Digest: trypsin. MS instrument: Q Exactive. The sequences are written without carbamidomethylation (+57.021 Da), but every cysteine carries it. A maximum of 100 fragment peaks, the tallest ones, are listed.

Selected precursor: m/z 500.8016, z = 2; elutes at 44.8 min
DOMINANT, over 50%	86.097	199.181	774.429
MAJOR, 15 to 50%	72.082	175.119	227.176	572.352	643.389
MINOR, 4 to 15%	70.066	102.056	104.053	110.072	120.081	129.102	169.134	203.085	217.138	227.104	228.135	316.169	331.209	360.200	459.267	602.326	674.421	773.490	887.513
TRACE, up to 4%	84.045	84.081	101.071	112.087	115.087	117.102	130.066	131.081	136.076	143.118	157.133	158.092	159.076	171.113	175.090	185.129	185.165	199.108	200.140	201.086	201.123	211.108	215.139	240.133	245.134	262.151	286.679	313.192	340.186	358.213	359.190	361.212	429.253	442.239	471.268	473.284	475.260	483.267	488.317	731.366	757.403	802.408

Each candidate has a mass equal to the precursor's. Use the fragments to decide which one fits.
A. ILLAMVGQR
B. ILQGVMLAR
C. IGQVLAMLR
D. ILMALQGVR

Option: D; peptide: ILMALQGVR.

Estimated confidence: 99%
Peak annotations: [(72.08, "immonium V"), (84.05, "immonium Q-NH3"), (86.10, "immonium L/I"), (101.07, "immonium Q"), (104.05, "immonium M"), (112.09, "immonium R-NH3"), (157.13, "int(AL-CO)"), (158.09, "y1-NH3"), (175.09, "int(MA-CO)"), (175.12, "y1"), (185.13, "int(AL)"), (199.18, "a2"), (203.09, "int(MA)"), (217.14, "int(LM-CO)"), (227.18, "b2"), (245.13, "int(LM)"), (286.68, "y5^2"), (316.17, "int(LMA)"), (331.21, "y3"), (358.21, "b3"), (429.25, "b4"), (442.24, "y4-NH3"), (459.27, "y4"), (572.35, "y5"), (643.39, "y6"), (757.40, "y7-NH3"), (774.43, "y7"), (887.51, "y8")]